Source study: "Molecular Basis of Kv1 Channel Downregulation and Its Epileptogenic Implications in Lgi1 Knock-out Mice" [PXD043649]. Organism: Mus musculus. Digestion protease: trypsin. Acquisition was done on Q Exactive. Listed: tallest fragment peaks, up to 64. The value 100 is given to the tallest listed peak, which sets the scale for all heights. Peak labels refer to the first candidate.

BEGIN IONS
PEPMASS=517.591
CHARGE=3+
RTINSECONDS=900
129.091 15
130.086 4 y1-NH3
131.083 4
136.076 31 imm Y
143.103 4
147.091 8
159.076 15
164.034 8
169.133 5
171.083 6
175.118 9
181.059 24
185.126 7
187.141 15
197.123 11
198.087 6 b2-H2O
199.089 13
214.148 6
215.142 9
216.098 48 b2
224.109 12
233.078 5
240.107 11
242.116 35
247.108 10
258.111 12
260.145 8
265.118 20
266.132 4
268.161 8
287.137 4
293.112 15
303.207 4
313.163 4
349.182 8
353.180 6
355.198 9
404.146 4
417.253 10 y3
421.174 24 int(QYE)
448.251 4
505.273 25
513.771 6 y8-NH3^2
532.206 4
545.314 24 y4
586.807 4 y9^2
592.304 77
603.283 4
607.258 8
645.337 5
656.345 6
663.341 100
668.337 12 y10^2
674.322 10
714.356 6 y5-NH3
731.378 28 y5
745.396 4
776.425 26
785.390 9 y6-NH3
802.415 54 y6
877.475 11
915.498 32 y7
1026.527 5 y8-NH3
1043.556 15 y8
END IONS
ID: SQYEQLAE(cam)QNRK, 0.90
Calculated monoisotopic mass: 1549.7485 Da
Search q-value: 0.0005
Protein: Keratin, type I cytoskeletal 10 (KRT10, P13645)
Residues: 323-334
Species: Homo sapiens
Measured neutral mass: 1549.751 Da
Stretches of unproven order: S1-Q2, N10-K12